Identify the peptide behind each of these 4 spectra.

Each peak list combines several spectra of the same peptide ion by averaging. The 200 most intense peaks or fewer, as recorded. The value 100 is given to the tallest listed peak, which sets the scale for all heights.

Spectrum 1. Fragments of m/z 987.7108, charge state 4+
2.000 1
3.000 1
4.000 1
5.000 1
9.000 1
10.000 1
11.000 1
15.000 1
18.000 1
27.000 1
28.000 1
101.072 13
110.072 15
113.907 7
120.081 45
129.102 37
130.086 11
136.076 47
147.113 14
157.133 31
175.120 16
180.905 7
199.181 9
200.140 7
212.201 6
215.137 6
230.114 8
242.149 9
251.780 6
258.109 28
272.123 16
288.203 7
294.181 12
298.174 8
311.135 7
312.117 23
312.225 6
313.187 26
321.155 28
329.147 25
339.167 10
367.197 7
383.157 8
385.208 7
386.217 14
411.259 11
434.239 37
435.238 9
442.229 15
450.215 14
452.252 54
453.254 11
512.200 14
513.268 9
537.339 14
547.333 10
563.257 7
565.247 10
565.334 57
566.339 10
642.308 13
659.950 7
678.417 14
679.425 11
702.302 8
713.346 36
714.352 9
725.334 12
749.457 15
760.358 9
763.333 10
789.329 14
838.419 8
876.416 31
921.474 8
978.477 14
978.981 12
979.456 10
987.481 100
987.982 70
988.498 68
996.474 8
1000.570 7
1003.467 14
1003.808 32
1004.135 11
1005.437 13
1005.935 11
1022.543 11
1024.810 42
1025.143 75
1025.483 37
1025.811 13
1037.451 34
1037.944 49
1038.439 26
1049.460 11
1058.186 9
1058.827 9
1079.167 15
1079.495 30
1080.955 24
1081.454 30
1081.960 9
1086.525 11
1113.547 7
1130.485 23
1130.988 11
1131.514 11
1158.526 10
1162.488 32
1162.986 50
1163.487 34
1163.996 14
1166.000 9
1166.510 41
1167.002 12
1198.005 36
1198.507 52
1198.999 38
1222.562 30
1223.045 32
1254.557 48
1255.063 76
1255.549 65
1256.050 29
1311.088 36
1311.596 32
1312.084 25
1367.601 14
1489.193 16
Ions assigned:
  175.120 y1
  450.215 y3
  565.247 y4
  702.302 y5
  789.329 y6
  1086.525 y9
  563.257 y14+++
  1037.451 y17++
  1080.955 y18++
  1162.488 y19++
  1198.005 y20++
  1254.557 y21++
  1311.088 y22++
  1024.810 y27+++
  1079.167 y28+++
  313.187 b3
  442.229 b4
  513.268 b5
  642.308 b6
  713.346 b7
  876.416 b8
  386.217 y3-CH4SO
  725.334 y6-CH4SO
  838.419 y7-CH4SO
  1022.543 y9-CH4SO
  1005.437 y17-CH4SO++
  1130.485 y19-CH4SO++
  1166.000 y20-CH4SO++
  1222.562 y21-CH4SO++
  157.133 a2
  272.123 internal AEA
  298.174 internal PSL
  311.135 internal QEA-H2O
  329.147 internal QEA
  339.167 internal PGPS
  411.259 internal PSLI
  452.252 internal PGPSL
  565.334 internal PGPSLI
  101.072 imm(Q)
  110.072 imm(H)
  136.076 imm(Y)
  453.254 internal PGPSL 13C
  566.339 internal PGPSLI 13C
  714.352 b7 13C
  1005.935 y17-CH4SO++ 13C
  1025.143 y27+++ 13C
  1025.483 y27+++ 13C2
  1025.811 y27+++ 13C3
  1037.944 y17++ 13C
  1038.439 y17++ 13C2
  1079.495 y28+++ 13C
  1081.454 y18++ 13C
  1081.960 y18++ 13C2
  1130.988 y19-CH4SO++ 13C
  1162.986 y19++ 13C
  1163.487 y19++ 13C2
  1163.996 y19++ 13C3
  1198.507 y20++ 13C
  1198.999 y20++ 13C2
  1223.045 y21-CH4SO++ 13C
  1255.063 y21++ 13C
  1255.549 y21++ 13C2
  1256.050 y21++ 13C3
  1311.596 y22++ 13C
  1312.084 y22++ 13C2
Interpretation: AIQEAEAYPGPSLIIAYSPC(+57.02)EEHGYDLALSHDQM(+15.99)R
Match confidence: confident, 99%
Mods: carbamidomethylation on C20 and oxidation on M34
Bond coverage: 19 of 34

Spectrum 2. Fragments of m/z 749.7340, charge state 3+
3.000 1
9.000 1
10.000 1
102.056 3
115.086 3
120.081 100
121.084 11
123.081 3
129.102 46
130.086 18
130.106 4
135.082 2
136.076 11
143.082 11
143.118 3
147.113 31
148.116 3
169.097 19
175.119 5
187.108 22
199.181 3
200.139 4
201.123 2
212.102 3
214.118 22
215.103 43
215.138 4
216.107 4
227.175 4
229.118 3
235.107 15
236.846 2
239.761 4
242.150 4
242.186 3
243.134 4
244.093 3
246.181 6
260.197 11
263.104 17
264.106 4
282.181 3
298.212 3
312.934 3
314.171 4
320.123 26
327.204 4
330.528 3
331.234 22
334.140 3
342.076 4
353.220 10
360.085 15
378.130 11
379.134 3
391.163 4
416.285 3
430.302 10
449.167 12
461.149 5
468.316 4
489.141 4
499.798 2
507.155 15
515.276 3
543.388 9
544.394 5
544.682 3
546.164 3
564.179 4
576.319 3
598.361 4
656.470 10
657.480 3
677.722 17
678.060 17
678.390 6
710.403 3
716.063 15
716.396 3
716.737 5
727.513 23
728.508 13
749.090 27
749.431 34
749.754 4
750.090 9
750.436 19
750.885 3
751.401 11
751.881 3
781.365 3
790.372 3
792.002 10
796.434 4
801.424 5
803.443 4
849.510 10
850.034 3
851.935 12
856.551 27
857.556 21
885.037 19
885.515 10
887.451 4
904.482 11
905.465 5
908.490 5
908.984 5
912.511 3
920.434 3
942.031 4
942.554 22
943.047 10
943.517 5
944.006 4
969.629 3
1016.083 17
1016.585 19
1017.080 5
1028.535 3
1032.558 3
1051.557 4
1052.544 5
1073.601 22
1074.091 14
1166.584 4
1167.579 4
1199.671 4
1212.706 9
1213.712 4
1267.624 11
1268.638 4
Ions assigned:
  147.113 y1
  246.181 y2
  416.285 y4
  576.319 y5
  803.443 y7
  904.482 y8
  1051.557 y9
  1166.584 y10
  1267.624 y11
  143.082 b2
  214.118 b3
  327.204 b4
  515.276 b6
  796.434 b9
  129.102 y1-H2O
  130.086 y1-NH3
  200.139 y4-NH3++
  887.451 y8-NH3
  115.086 a2
  242.150 internal ALG
  282.181 internal PAL
  298.212 internal LAI
  353.220 internal PALA
  120.081 imm(F)
  121.084 imm(F) 13C
  130.106 y1-H2O 13C
  148.116 y1 13C
  1052.544 y9 13C
  1167.579 y10 13C
  1268.638 y11 13C
Interpretation: AAALGMPALAITDFTNLC(+57.02)GLVK
Match confidence: confident, 99%
Mods: carbamidomethylation on C18
Bond coverage: 14 of 21

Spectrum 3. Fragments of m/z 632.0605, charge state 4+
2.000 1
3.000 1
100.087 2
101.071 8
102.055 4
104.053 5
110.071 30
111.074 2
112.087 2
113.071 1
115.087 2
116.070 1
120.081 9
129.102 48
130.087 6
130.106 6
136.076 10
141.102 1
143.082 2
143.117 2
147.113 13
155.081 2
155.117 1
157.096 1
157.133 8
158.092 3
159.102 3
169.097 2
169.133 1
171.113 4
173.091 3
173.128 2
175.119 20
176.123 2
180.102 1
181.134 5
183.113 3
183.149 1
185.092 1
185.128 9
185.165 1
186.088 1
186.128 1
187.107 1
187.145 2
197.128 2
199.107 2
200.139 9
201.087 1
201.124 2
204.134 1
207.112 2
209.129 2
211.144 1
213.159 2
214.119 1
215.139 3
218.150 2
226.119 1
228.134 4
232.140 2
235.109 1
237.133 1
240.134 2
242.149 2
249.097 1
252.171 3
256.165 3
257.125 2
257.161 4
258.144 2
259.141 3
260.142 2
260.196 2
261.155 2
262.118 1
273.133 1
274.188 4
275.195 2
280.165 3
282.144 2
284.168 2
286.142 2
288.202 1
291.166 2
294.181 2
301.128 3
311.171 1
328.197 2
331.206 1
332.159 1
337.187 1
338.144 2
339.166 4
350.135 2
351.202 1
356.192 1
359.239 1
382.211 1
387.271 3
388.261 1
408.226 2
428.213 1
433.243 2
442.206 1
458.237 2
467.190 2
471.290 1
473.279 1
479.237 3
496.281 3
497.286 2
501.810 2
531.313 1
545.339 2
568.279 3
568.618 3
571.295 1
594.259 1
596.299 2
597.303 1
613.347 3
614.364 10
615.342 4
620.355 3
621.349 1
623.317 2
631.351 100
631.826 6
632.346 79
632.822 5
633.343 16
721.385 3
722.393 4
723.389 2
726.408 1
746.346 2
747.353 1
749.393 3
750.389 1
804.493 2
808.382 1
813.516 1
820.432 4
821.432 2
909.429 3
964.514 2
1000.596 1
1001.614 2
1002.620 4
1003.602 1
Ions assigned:
  175.119 y1
  288.202 y2
  359.239 y3
  473.279 y4
  620.355 y5
  749.393 y6
  820.432 y7
  568.279 y14+++
  909.429 y15++
  201.087 b2
  338.144 b3
  467.190 b4
  158.092 y1-NH3
  173.091 a2
  102.055 imm(E)
  104.053 imm(M)
  110.071 imm(H)
  112.087 imm(R-NH3)
  120.081 imm(F)
  111.074 imm(H) 13C
  176.123 y1 13C
  568.618 y14+++ 13C
  621.349 y5 13C
  750.389 y6 13C
  821.432 y7 13C
Interpretation: AEHEIKDIREDTMHAEFNALR
Match confidence: confident, 99%
Mods: none
Bond coverage: 12 of 20

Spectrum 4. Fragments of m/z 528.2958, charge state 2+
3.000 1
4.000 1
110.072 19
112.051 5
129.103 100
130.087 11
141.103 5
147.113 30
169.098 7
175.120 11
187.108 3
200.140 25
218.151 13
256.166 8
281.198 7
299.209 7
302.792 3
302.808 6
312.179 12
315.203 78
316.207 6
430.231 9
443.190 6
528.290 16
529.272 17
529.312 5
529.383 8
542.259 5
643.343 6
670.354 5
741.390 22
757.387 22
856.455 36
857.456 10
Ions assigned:
  147.113 y1
  218.151 y2
  315.203 y3
  430.231 y4
  643.343 y6
  757.387 y7
  856.455 y8
  200.140 b2
  299.209 b3
  741.390 b7
  129.103 y1-H2O
  130.087 y1-NH3
  281.198 b3-H2O
  528.290 p++
  141.103 internal PA-CO
  169.098 internal PA
  443.190 internal NNVD
  316.207 y3 13C
  857.456 y8 13C
Interpretation: AKVNNVDPAK
Match confidence: confident, 99%
Mods: none
Bond coverage: 7 of 9

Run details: The sample was taken from Escherichia coli. Fragment ions were generated by HCD.